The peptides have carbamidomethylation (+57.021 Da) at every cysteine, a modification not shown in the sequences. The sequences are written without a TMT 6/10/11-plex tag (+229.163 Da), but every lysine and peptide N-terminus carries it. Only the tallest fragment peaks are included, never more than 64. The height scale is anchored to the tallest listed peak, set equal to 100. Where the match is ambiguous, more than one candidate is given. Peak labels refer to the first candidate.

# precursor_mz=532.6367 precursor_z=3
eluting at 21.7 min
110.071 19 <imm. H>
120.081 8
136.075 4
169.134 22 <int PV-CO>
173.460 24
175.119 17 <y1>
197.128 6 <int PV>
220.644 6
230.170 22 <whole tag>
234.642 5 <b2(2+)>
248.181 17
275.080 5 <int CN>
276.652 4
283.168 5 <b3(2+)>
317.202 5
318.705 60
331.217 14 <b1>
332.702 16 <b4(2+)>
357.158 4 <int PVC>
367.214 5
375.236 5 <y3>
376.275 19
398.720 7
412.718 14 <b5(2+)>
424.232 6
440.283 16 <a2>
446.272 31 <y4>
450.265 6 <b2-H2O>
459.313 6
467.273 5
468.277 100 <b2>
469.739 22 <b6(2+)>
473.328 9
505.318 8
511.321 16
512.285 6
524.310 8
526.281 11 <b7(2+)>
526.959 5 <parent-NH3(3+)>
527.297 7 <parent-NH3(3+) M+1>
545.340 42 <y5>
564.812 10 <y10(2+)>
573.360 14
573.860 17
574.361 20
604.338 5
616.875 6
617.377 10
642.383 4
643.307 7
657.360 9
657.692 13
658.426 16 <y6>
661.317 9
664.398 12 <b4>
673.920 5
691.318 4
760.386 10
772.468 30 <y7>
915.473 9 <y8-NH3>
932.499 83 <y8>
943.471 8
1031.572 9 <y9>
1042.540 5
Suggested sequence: THPVCNLVASLR (prob. 99%)
Mods: only the fixed ones
Explained intensity: 60%
Bond coverage: 10 of 11
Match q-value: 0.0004
Protein's organism: Homo sapiens

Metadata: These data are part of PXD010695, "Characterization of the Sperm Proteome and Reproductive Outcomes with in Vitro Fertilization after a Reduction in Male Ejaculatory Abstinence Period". Species of origin: Homo sapiens. Sample details: material: sperm from semen; clinical group: normal. Digestion of the proteins employed trypsin. The instrument was Orbitrap Fusion, and the fragmentation method was HCD.